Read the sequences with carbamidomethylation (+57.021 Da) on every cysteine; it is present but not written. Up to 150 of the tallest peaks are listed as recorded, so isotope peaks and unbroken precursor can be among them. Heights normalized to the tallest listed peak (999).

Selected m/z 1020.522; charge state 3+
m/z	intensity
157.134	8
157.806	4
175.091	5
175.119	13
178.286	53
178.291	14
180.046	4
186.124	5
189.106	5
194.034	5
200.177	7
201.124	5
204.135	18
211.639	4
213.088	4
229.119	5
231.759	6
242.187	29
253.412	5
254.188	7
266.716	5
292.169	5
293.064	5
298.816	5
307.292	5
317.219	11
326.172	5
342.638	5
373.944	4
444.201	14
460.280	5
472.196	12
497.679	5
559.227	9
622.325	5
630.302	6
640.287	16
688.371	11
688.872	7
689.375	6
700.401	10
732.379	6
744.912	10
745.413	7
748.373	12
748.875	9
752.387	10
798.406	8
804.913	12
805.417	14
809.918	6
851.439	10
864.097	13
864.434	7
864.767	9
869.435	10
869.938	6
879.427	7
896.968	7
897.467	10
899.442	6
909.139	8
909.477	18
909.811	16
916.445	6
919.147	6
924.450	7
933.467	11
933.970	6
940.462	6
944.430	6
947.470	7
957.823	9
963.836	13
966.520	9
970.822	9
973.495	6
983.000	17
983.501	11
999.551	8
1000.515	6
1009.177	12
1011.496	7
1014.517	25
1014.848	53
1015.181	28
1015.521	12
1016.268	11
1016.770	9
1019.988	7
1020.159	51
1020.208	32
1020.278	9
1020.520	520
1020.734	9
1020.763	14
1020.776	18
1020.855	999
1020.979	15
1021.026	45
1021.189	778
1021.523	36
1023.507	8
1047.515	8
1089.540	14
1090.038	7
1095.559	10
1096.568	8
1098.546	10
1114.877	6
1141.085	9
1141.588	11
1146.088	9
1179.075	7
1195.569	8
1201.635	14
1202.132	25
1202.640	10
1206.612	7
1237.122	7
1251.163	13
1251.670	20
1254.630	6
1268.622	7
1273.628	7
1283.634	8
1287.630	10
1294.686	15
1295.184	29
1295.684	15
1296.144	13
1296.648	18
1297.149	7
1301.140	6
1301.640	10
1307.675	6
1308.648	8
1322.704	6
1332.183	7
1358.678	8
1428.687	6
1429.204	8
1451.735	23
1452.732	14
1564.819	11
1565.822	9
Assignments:
204.14  y(2)
317.22  y(3)
460.28  y(4)
752.39  y(6)
966.52  y(8)
1095.56  y(9)
1322.70  y(11)
1451.74  y(12)
1564.82  y(13)
851.44  y(14)²⁺
1201.64  y(21)²⁺
1251.16  y(22)²⁺
1294.69  y(23)²⁺
909.14  y(24)³⁺
472.20  b(4)
559.23  b(5)
1358.68  b(13)
748.37  b(14)²⁺
804.91  b(15)²⁺
869.44  b(16)²⁺
933.47  b(17)²⁺
983.00  b(18)²⁺
1047.52  b(19)²⁺
186.12  y(2)-H2O
640.29  b(6)-H2O
924.45  b(17)-H2O²⁺
1089.54  b(20)-NH3²⁺
1146.09  b(21)-NH3²⁺
444.20  a(4)
1014.52  precursor-H2O³⁺
1014.85  precursor-NH3³⁺
1020.52  precursor³⁺
748.88  b(14)²⁺ M+1
805.42  b(15)²⁺ M+1
869.94  b(16)²⁺ M+1
909.48  y(24)³⁺ M+1
909.81  y(24)³⁺ M+2
933.97  b(17)²⁺ M+1
983.50  b(18)²⁺ M+1
1015.18  precursor-NH3³⁺ M+1
1015.52  precursor-NH3³⁺ M+2
1090.04  b(20)-NH3²⁺ M+1
1096.57  y(9) M+1
1202.13  y(21)²⁺ M+1
1202.64  y(21)²⁺ M+2
1251.67  y(22)²⁺ M+1
1295.18  y(23)²⁺ M+1
1295.68  y(23)²⁺ M+2
1452.73  y(12) M+1
1565.82  y(13) M+1
Candidates:
  GNYHSVSITINATHIEQVETLYEE[Methyl]LGK, probability 0.85
Share of listed intensity explained: 30% | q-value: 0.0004 | Species: Escherichia coli | Neutral mass: 3058.544 Da

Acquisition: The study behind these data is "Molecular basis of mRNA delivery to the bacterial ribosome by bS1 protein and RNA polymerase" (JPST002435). Source species: Escherichia coli. Experimental condition: fraction: peptide SEC fraction 6. The proteins underwent trypsin digestion. Instrument and fragmentation method: Orbitrap Fusion Lumos, HCD.